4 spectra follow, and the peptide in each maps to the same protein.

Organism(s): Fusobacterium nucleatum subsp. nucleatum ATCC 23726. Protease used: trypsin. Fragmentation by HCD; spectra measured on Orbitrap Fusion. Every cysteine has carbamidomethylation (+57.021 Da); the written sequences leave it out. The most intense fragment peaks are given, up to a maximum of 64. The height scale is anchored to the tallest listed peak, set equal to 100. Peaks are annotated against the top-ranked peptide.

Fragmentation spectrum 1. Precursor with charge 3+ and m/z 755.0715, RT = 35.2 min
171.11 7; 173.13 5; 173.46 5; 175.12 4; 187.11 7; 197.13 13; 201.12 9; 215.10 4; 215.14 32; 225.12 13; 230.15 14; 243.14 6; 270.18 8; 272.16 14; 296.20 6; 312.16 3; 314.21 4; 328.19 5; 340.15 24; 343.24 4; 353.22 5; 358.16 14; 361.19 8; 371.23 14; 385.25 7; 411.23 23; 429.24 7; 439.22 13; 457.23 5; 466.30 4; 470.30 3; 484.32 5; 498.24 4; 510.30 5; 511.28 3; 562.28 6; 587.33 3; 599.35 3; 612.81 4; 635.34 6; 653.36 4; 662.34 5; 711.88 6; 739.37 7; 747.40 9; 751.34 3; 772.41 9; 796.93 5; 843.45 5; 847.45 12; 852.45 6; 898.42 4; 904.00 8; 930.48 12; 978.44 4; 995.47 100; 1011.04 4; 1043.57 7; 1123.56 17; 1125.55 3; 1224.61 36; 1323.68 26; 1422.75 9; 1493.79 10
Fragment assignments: 171.11 = int. VA | 173.13 = int. TV-CO | 175.12 = y1 | 187.11 = int. DV-CO | 201.12 = int. TV | 215.10 = int. DV | 215.14 = a2 | 225.12 = b2-H2O | 230.15 = int. TK | 243.14 = b2 | 270.18 = int. VAV | 272.16 = int. TVA | 296.20 = int. VLT-H2O | 314.21 = int. VLT | 328.19 = int. LDV | 340.15 = b3-H2O | 358.16 = b3 | 361.19 = y3 | 371.23 = int. TVAV | 385.25 = int. LTVA | 429.24 = a4 | 439.22 = b4-H2O | 457.23 = b4 | 498.24 = y8^2+ | 562.28 = y9^2+ | 612.81 = y10^2+ | 653.36 = b6-H2O | 662.34 = y11^2+ | 711.88 = y12^2+ | 747.40 = y13^2+ | 751.34 = y6 | 796.93 = y14^2+ | 847.45 = y15^2+ | 898.42 = y7 | 904.00 = y16^2+ | 978.44 = y8-NH3 | 995.47 = y8 | 1011.04 = y18^2+ | 1123.56 = y9 | 1224.61 = y10 | 1323.68 = y11 | 1422.75 = y12 | 1493.79 = y13
Best hit: ELDVLTVAVVTKPFNFEGER (confidence 0.99)

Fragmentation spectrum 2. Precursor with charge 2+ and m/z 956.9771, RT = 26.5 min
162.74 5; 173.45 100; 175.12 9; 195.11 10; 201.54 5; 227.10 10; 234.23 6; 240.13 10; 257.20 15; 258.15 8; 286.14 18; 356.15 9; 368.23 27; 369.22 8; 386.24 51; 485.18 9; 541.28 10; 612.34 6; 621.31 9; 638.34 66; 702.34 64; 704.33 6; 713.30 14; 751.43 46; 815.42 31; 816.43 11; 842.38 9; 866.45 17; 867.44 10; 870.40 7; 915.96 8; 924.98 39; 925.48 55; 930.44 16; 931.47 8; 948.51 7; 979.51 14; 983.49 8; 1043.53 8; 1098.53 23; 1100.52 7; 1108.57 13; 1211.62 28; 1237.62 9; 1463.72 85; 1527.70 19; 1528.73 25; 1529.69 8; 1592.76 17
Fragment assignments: 175.12 = y1 | 257.20 = b2 | 356.15 = int. EPE | 368.23 = b3-H2O | 386.24 = b3 | 485.18 = int. EPEE | 612.34 = b5 | 702.34 = y5 | 751.43 = y6-CH4SO | 815.42 = y6 | 866.45 = y7-CH4SO | 870.40 = b7 | 924.98 = parent-CH4SO^2+ | 925.48 = parent-CH4SO^2+ isotope | 930.44 = y7 | 983.49 = b8 | 1043.53 = y8 | 1098.53 = b9 | 1211.62 = b10 | 1237.62 = y10-CH4SO | 1463.72 = y12-CH4SO | 1527.70 = y12
Best hit: KKEPEEEIDIPPWM[Oxidation]R (confidence 0.99)

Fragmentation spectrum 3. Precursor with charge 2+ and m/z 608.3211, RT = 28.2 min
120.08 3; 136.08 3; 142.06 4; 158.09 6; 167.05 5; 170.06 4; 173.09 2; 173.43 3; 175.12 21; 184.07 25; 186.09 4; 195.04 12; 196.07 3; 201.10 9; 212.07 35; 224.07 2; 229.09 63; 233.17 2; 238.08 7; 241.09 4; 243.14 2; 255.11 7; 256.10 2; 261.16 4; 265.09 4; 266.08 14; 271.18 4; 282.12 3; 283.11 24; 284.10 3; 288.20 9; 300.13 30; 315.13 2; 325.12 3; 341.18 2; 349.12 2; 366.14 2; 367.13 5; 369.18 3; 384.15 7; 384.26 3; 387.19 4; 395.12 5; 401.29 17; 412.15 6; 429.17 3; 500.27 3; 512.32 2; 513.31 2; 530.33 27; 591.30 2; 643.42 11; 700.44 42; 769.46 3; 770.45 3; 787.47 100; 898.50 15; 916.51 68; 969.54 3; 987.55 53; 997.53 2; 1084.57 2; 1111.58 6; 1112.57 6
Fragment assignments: 158.09 = y1-NH3 | 175.12 = y1 | 186.09 = int. NA | 201.10 = a2 | 212.07 = b2-NH3 | 229.09 = b2 | 243.14 = int. IE | 271.18 = y2-NH3 | 282.12 = b3-H2O | 283.11 = b3-NH3 | 288.20 = y2 | 300.13 = b3 | 315.13 = int. NAE | 384.26 = y3-NH3 | 387.19 = int. ESGI | 401.29 = y3 | 412.15 = b4-NH3 | 429.17 = b4 | 512.32 = y4-H2O | 530.33 = y4 | 643.42 = y5 | 700.44 = y6 | 769.46 = y7-H2O | 770.45 = y7-NH3 | 787.47 = y7 | 898.50 = y8-H2O | 916.51 = y8 | 969.54 = y9-H2O | 987.55 = y9 | 1084.57 = y10-NH3
Best hit: NNAESGIELLR (confidence 0.99)

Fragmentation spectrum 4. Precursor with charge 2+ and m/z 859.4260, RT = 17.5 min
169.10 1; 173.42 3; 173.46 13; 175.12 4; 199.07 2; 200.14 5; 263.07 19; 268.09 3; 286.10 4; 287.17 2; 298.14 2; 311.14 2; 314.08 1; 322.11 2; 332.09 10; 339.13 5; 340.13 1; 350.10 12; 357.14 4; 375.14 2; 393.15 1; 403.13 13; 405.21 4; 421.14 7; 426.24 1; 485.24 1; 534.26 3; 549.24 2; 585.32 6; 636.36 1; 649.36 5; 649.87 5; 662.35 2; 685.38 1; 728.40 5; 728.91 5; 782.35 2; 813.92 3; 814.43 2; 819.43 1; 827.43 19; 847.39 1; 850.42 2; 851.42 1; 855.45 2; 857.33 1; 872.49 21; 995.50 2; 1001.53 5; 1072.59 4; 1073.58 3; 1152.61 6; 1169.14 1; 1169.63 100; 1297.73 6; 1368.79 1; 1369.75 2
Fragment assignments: 169.10 = int. PA | 175.12 = y1 | 199.07 = b2-CH4SO | 200.14 = int. AK | 263.07 = b2 | 286.10 = b3-CH4SO | 287.17 = int. SAK | 298.14 = int. PAE | 322.11 = a3 | 332.09 = b3-H2O | 350.10 = b3 | 357.14 = b4-CH4SO | 393.15 = a4 | 403.13 = b4-H2O | 405.21 = y3 | 421.14 = b4 | 485.24 = b5-CH4SO | 534.26 = y4 | 549.24 = b5 | 585.32 = y10^2+ | 649.36 = y11^2+ | 649.87 = y11^2+ isotope | 662.35 = y5 | 728.40 = y13^2+ | 728.91 = y13^2+ isotope | 827.43 = parent-CH4SO^2+ | 850.42 = parent-H2O^2+ | 872.49 = y7 | 1001.53 = y8 | 1152.61 = y10-NH3 | 1169.63 = y10 | 1297.73 = y11
Best hit: M[Oxidation]DSAKPAEPLKETER (confidence 0.99)

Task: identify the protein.
Cell division protein FtsZ (ftsZ, D5RBA6).

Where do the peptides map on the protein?
ELDVLTVAVVTKPFNFEGER (120-139), NNAESGIELLR (142-152), MDSAKPAEPLKETER (327-341), KKEPEEEIDIPPWMR (342-356).

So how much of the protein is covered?
The peptides include 61 of the 360 residues of the protein (17%).